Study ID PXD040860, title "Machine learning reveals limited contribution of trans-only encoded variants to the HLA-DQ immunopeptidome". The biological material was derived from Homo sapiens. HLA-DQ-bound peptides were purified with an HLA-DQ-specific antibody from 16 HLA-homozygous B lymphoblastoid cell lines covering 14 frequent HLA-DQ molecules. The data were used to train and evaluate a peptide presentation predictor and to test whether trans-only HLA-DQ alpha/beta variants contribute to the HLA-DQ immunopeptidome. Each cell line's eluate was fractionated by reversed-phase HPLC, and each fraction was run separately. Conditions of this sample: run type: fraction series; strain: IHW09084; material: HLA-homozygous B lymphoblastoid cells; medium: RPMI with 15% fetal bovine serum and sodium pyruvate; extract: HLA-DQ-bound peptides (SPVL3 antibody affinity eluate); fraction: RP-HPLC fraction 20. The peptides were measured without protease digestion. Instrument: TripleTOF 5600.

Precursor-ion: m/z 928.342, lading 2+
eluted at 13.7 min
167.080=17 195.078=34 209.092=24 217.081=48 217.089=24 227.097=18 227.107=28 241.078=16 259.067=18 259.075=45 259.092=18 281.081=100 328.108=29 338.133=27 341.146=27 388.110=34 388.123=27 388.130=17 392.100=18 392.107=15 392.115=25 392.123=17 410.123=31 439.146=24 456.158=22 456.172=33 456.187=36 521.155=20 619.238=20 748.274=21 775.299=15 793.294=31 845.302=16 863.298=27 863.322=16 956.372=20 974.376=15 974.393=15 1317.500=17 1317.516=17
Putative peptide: EPEPENDYEDVEEM(+15.99)D (high, 90%)
PTMs: oxidation on M14
Formula: C75H106N16O37S
Monoisotopic mass: 1854.6625 Da
Bond coverage: 4 of 14
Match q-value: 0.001
Protein match: Hematopoietic lineage cell-specific protein (HCLS1, P14317)
Position in protein: 371-385
Neutral mass: 1854.669 Da
Residues the ladder does not order: E1-Y8, E9-V11, M14-D15
Fragment ions: 209.092: b2-H2O, 217.081: y2-CH4SO, 281.081: y2, 338.133: b3-H2O, 341.146: PEN internal, 392.115: y3-H2O, 410.123: y3, 456.172: PEND internal, 521.155: y4-H2O, 619.238: PENDY internal, 956.372: b8-H2O, 974.376: b8, 1317.516: b11